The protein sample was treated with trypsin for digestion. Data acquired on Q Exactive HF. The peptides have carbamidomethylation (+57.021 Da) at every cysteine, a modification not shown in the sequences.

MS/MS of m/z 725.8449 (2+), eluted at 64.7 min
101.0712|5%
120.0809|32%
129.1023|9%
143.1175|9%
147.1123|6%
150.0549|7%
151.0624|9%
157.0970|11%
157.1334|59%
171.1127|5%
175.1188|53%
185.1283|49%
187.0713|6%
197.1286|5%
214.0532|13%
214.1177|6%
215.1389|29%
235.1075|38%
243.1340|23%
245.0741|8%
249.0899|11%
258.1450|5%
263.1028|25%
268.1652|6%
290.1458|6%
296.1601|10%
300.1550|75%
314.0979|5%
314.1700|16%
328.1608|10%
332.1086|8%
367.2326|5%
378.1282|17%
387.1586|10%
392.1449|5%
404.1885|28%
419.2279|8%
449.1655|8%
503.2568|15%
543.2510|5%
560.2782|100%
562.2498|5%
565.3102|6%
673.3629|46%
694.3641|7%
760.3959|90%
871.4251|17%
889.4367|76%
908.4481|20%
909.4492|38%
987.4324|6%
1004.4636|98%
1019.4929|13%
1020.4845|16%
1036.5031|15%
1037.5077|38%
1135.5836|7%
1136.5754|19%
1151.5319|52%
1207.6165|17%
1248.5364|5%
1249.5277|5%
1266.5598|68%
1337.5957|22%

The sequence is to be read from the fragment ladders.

A precursor at m/z 725.8449 with charge 2+ means a neutral mass of 1449.675 Da.

Reading the y ions from the C-terminus, with water plus a proton (19.018) as the start:
y1 175.1188: +156.1010 = R
y2 290.1458: +115.0270 = D
y3 404.1885: +114.0427 = N
y4 503.2568: +99.0683 = V
y5 560.2782: +57.0214 = G
y6 673.3629: +113.0847 = L/I
y7 760.3959: +87.0330 = S
y8 889.4367: +129.0408 = E
y9 1004.4636: +115.0269 = D
y10 1151.5319: +147.0683 = F
y11 1266.5598: +115.0279 = D
y12 1337.5957: +71.0359 = A
Remainder from the last y ion to MH+: 113.09 = L/I

b series | from N-terminus | start H+ (1.007):
b2 185.1283: +184.1210 = a gap (could be A + L/I, in either order)
b3 300.1550: +115.0267 = D
b5 562.2498: +262.0948 = a gap (could be D + F, or M + M, in either order)

The matching peptide is LADFDESLGVNDR; 1449.674 Da is its calculated mass. Note that the steps do not separate L from I.

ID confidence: secure, 99%
Peak labels: F immonium = 120.0809; internal GV-CO = 129.1023; internal LG-CO = 143.1175; internal GV = 157.0970; a2 = 157.1334; internal LG = 171.1127; y1 = 175.1188; b2 = 185.1283; internal AD = 187.0713; internal VN = 214.1177; internal DF-CO = 235.1075; internal SLG = 258.1450; internal DF = 263.1028; y2 = 290.1458; b3 = 300.1550; internal DES-H2O = 314.0979; internal DES = 332.1086; internal DFD = 378.1282; y3-NH3 = 387.1586; internal FDE = 392.1449; y3 = 404.1885; internal ADFD = 449.1655; y4 = 503.2568; y5-NH3 = 543.2510; y5 = 560.2782; b5 = 562.2498; y6 = 673.3629; y7 = 760.3959; y8-H2O = 871.4251; y8 = 889.4367; y9-NH3 = 987.4324; y9 = 1004.4636; y10 = 1151.5319; y11-NH3 = 1249.5277; y11 = 1266.5598; y12 = 1337.5957